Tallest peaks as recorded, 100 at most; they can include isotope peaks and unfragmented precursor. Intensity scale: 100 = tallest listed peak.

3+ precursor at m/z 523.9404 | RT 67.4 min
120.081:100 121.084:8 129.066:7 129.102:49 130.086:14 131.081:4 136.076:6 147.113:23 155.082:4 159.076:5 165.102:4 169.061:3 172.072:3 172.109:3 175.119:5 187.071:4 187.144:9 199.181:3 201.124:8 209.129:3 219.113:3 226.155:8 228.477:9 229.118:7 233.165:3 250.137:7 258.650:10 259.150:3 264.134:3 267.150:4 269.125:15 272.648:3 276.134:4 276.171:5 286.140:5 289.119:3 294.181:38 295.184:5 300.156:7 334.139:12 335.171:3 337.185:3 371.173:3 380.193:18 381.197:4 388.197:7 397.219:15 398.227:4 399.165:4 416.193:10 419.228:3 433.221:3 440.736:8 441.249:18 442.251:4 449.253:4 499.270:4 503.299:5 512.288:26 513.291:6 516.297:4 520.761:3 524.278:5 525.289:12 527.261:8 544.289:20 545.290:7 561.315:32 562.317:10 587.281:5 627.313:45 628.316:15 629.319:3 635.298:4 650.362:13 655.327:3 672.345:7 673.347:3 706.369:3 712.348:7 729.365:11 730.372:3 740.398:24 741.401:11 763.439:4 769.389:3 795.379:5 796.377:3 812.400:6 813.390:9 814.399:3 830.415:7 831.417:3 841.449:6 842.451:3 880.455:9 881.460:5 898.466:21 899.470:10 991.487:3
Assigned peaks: 120.081 is imm(F), 121.084 is imm(F) M+1, 129.102 is y1-H2O+, 130.086 is y1-NH3+, 131.081 is GT-CO internal, 147.113 is y1+, 155.082 is PG internal, 159.076 is GT internal, 172.072 is GN internal, 187.071 is DA internal, 201.124 is LD-CO internal, 209.129 is b2-NH3+, 219.113 is AF internal, 226.155 is b2+, 229.118 is LD internal, 264.134 is b5-NH3++, 269.125 is PGN internal, 272.648 is b5++, 276.134 is FQ internal, 276.171 is y2-H2O+, 294.181 is y2+, 295.184 is y2+ M+1, 300.156 is LDA internal, 334.139 is DAF internal, 380.193 is b4-NH3+, 381.197 is b4-NH3+ M+1, 397.219 is b4+, 398.227 is b4+ M+1, 416.193 is PGNF internal, 440.736 is y8-H2O++, 441.249 is y3+, 442.251 is y3+ M+1, 512.288 is y4+, 513.291 is y4+ M+1, 516.297 is a5+, 520.761 is b10-H2O++, 527.261 is b5-NH3+, 544.289 is b5+, 545.290 is b5+ M+1, 627.313 is y5+, 628.316 is y5+ M+1, 629.319 is y5+ M+2, 672.345 is b6+, 673.347 is b6+ M+1, 712.348 is b13++, 729.365 is b7+, 730.372 is b7+ M+1, 740.398 is y6+, 741.401 is y6+ M+1, 812.400 is b8-H2O+, 813.390 is b8-NH3+, 814.399 is b8-NH3+ M+1, 830.415 is b8+, 831.417 is b8+ M+1, 841.449 is y7+, 842.451 is y7+ M+1, 880.455 is y8-H2O+, 881.460 is y8-H2O+ M+1, 898.466 is y8+, 899.470 is y8+ M+1
First choice: KPGNFQGTLDAFFK
Confidence: very strong
Mods: none
Formula: C74H108N18O20
Calculated mass: 1568.7987 Da
Precursor mass error: +0.4 ppm
Share of listed intensity explained: 76%
Cleavages seen: 11 of 13
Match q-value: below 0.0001
Protein match: Mitochondrial glutathione transporter SLC25A40 (SLC25A40, Q8TBP6)
Organism: Homo sapiens
Observed mass: 1568.799 Da

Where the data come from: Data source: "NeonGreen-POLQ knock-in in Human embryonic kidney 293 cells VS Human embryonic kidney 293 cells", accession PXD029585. The sample comes from Homo sapiens. Protein cleavage by trypsin. The spectra come from Orbitrap Exploris 480, and fragmentation was by HCD.